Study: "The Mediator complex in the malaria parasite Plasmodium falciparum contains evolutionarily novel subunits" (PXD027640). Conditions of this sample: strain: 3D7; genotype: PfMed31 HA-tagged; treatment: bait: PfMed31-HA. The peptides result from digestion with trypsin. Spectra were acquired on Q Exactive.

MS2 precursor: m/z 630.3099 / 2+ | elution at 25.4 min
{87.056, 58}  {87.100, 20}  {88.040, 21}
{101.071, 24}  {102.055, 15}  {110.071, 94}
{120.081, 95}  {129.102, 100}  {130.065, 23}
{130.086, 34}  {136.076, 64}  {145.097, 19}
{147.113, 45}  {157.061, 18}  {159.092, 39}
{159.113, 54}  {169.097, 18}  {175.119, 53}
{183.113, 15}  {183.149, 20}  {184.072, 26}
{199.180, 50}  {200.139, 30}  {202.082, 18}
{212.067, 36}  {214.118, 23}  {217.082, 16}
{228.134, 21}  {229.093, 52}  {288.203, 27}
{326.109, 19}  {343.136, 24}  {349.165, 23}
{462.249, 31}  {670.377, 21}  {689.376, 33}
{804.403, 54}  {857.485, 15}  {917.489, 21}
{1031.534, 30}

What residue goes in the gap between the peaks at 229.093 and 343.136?
The spacing of 114.043 matches asparagine (N), whose residue mass is 114.043.

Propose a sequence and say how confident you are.
NNNIDNILC[+71.0371]R, 0.90

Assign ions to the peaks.
y1 at 175.12 | y2 at 349.17 | y3 at 462.25 | y5 at 689.38 | y6 at 804.40 | y7 at 917.49 | y8 at 1031.53 | b2 at 229.09 | b3 at 343.14 | b2-NH3 at 212.07 | b3-NH3 at 326.11 | a1 at 87.06 | immonium D at 88.04

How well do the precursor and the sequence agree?
Theoretical m/z 630.3117; mass error -2.8 ppm.